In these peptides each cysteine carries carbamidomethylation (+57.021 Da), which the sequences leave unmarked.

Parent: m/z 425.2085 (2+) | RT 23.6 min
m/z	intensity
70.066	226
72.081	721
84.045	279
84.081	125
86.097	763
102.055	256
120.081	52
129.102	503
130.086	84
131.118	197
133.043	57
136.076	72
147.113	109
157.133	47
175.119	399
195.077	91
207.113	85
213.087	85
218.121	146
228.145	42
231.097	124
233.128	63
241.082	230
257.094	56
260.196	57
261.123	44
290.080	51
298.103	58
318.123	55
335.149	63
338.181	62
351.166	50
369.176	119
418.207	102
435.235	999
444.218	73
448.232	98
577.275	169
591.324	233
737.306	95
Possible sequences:
1) EEGVPYR: 95%
PTMs: none
Theoretical neutral mass: 848.4028 Da
Intensity explained: 54%
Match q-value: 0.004
Ions assigned: P immonium at 70.066, V immonium at 72.081, E-H2O immonium at 84.045, a1 at 102.055, Y immonium at 136.076, y1 at 175.119, a2 at 231.097, internal PY-CO at 233.128, b2-H2O at 241.082, internal PY at 261.123, b3-H2O at 298.103, y2 at 338.181, y3-NH3 at 418.207, y3 at 435.235, y5 at 591.324

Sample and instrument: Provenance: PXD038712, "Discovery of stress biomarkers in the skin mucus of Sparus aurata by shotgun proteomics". Organism: Sparus aurata. Skin mucus diluted, solubilised with DTT/EDTA buffer, cleaned up with a 2D clean-up kit, SP3 preparation, trypsin/LysC digestion; nanoLC C18 (50 cm) on Q Exactive, positive DDA top-10 HCD. Conditions of this sample: material: skin mucus; treatment: hypoxia. The protein sample was treated with trypsin for digestion. Which instrument? Q Exactive.